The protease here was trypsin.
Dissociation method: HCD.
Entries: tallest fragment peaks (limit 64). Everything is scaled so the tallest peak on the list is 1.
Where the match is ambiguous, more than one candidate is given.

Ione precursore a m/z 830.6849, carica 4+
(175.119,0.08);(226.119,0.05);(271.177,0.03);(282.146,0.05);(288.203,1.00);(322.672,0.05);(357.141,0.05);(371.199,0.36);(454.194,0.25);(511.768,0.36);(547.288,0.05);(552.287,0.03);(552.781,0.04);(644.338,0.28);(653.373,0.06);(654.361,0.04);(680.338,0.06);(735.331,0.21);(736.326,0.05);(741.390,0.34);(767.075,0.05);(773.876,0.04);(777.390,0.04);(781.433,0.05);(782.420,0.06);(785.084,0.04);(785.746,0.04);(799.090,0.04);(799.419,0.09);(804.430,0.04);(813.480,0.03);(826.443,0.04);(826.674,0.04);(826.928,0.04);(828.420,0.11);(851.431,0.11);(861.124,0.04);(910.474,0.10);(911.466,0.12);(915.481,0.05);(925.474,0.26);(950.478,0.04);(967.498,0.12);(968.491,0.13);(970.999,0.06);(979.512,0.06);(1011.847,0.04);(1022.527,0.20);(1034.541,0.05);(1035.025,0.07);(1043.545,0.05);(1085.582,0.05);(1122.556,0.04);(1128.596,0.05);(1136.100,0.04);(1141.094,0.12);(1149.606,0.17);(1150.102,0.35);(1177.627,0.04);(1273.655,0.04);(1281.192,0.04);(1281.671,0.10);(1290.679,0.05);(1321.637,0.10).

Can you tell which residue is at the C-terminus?
Arginine (R).

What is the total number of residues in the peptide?
It contains 31 residues.

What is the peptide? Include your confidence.
QGRPTLQEGPGLQQKPRPEAEPPSPPSGDLR
Reliability: 0.99
Alternatives: -

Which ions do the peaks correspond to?
y1+ +R 175.119
y2+ +L 288.203
y5+ +SGD 547.288
y6+ +P 644.338
y6++ 322.672
y7+ +P 741.390
y7++ 371.199
y8+ +S 828.420
y9+ +P 925.474
y10+ +P 1022.527
y10++ 511.768
y16++ 851.431
y17++ +K 915.481
y18++ +Q 979.512
y19++ +Q 1043.545
y21++ +GL 1128.596
y22+++ +P 785.084
b6+ 653.373
b7+ +Q 781.433
b8+ +E 910.474
b9+ +G 967.498
b21++ 1149.606
b22+++ +P 799.090
y2-NH3+ 271.177
y18-NH3++ 970.999
y19-H2O++ 1034.541
y19-NH3++ 1035.025
b9-NH3+ 950.478
b11-H2O++ 552.287
b11-NH3++ 552.781
b21-NH3++ 1141.094
int(PPS) 282.146
int(PSGD) 357.141
int(PPSGD) 454.194
int(PRPEAE) 680.338
b22+++ isotope 799.419
b21++ isotope 1150.102

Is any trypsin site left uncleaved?
No missed cleavages.

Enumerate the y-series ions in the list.
y1, y2, y5, y6, y7, y8, y9, y10, y16, y17, y18, y19, y21 and y22.

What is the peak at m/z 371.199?
The signal at m/z 371.199 corresponds to y7++, namely the last 7 residues (PPSGDLR), charge 2+.

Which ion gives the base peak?
The ion at m/z 288.203 is y2+, corresponding to the last 2 residues (LR), charge 1+.